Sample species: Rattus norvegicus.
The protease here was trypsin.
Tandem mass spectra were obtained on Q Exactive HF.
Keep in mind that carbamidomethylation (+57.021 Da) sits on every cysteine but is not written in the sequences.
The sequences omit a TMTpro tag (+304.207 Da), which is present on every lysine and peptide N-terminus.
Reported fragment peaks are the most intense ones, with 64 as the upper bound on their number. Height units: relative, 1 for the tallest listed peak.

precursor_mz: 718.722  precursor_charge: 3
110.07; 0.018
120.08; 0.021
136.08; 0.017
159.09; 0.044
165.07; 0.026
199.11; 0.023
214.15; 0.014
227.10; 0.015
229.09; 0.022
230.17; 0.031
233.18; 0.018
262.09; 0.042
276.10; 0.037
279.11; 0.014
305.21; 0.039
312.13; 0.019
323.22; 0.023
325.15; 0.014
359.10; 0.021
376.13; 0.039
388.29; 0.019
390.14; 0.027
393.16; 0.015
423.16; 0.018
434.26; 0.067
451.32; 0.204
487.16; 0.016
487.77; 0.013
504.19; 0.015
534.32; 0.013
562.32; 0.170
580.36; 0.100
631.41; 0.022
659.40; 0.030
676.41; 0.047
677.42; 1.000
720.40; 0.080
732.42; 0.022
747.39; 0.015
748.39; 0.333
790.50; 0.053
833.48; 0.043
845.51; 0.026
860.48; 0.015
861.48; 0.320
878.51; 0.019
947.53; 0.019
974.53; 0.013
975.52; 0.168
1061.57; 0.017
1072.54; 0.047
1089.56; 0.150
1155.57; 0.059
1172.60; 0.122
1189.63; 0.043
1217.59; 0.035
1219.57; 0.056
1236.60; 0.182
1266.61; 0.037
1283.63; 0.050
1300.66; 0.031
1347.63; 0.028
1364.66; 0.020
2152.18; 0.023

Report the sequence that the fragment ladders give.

Converting the precursor at m/z 718.722 (3+) to neutral mass gives 2153.144 Da.

y series, C-terminal residue first, counted from water plus a proton (19.018):
y1 451.32: +432.30 = K(+304.21)
y2 580.36: +129.04 = E
y3 677.42: +97.06 = P
y4 790.50: +113.08 = L/I
How far from the last y ion to MH+? 1363.65 = a gap, left open

b series, N-terminal residue first, counted from a proton (1.007):
b1 434.26: +433.25 = E with the terminal +304.21
b2 562.32: +128.06 = Q
b3 748.39: +186.07 = W
b4 861.48: +113.09 = L/I
b5 975.52: +114.04 = N
b6 1089.56: +114.04 = N
b7 1236.60: +147.04 = M(+15.99)
b8 1364.66: +128.06 = Q

The match is the peptide EQWLNNM[+15.9949]QIPEK. Its calculated mass is 2153.144 Da. The masses do not tell L from I, so that choice is not read from the ladders.

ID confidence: 99%
Explained peaks: y1 at 451.32; y2 at 580.36; y3 at 677.42; y4 at 790.50; b1 at 434.26; b2 at 562.32; b3 at 748.39; b4 at 861.48; b5 at 975.52; b6 at 1089.56; b7 at 1236.60; b8 at 1364.66; y3-H2O at 659.40; b6-NH3 at 1072.54; b7-CH4SO at 1172.60; b7-NH3 at 1219.57; b8-CH4SO at 1300.66; b8-NH3 at 1347.63; a2 at 534.32; a3 at 720.40; a4 at 833.48; a5 at 947.53; a6 at 1061.57; int(PE-CO) at 199.11; int(PE) at 227.10; int(NN) at 229.09; int(NM[+15.9949]) at 262.09; int(M[+15.9949]Q) at 276.10; int(NNM[+15.9949]) at 376.13; int(NM[+15.9949]Q) at 390.14; int(NNM[+15.9949]Q) at 504.19; imm(W) at 159.09; tag ion at 305.21